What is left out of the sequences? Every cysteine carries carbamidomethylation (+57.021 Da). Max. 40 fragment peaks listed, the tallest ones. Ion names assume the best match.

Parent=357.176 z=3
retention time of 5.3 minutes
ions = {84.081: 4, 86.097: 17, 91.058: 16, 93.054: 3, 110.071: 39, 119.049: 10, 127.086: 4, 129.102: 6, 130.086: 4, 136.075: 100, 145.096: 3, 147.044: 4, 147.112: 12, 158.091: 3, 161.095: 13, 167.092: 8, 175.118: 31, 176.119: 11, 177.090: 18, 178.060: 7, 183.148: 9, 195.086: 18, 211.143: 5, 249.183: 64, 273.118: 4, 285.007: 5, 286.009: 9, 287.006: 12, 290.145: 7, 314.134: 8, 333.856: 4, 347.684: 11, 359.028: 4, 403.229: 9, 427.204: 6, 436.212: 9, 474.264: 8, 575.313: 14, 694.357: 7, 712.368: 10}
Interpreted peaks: 86.097 imm L/I; 110.071 imm H; 136.075 imm Y; 158.091 y1-NH3; 167.092 internal GH-CO; 175.118 y1; 195.086 internal GH; 273.118 y2-NH3; 290.145 y2; 347.684 y6-H2O++; 403.229 y3; 474.264 y4; 575.313 y5; 694.357 y6-H2O; 712.368 y6
Rank 1: YGHHTAIDR (confident)
Share of listed intensity explained: 54%; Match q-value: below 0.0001; Protein's organism: Nitrospira moscoviensis; Precursor neutral mass: 1068.506 Da

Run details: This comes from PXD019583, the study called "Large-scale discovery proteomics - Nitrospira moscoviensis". The sample under study is from Nitrospira moscoviensis. Experimental condition: run type: fraction series; strain: M-1; genome: NZ_CP011801.1; material: cells; medium: NOB mineral salts medium with nitrite; setting: membrane bioreactor, steady state; extract: soluble protein fraction, high pH reversed-phase fractionated; fraction: high pH fraction 8. Proteolytic enzyme: trypsin. The experiment used Q Exactive as its mass spectrometer.